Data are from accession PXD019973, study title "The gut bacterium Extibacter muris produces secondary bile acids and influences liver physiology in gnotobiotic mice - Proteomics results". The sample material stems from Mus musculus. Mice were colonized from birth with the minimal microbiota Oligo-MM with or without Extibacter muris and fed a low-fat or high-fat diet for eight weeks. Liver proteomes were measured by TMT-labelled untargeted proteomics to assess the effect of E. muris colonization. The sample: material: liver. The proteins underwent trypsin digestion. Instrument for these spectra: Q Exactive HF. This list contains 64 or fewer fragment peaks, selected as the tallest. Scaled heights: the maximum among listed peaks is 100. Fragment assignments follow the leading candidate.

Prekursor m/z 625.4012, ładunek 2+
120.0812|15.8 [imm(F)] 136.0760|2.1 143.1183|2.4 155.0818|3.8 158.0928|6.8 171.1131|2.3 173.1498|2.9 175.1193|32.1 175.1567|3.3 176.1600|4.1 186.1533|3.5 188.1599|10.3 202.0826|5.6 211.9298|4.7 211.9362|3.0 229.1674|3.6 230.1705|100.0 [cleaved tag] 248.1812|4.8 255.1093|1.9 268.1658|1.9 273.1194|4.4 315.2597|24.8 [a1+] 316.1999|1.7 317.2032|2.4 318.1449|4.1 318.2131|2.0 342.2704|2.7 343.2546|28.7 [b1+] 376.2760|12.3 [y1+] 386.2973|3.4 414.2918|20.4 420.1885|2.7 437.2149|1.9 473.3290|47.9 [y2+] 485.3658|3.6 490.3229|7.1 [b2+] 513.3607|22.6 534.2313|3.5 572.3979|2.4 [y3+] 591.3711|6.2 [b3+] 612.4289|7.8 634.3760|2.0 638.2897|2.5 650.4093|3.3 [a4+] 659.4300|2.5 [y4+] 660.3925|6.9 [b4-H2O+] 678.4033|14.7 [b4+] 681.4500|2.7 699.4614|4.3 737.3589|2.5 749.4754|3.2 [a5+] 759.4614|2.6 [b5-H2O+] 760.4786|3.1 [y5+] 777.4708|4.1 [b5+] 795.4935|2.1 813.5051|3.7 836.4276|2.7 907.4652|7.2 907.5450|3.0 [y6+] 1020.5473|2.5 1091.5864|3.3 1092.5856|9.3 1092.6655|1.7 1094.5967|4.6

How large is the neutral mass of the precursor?
The m/z less the proton mass (1.00728), all multiplied by 2, is 1248.788 Da.

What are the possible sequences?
{"[+229.1629]-IFTSVPK[+229.1629]": "very high, 99%"}
Likely also present: [+229.1629]-LAVVSNFDR/2 at m/z 625.36, with 175.1193 y1+, 414.2918 b2+, 437.2149 y3+, 513.3607 b3+, 612.4289 b4+, 638.2897 y5+, 699.4614 b5+, 737.3589 y6+, 813.5051 b6+, 836.4276 y7+, 907.4652 y8+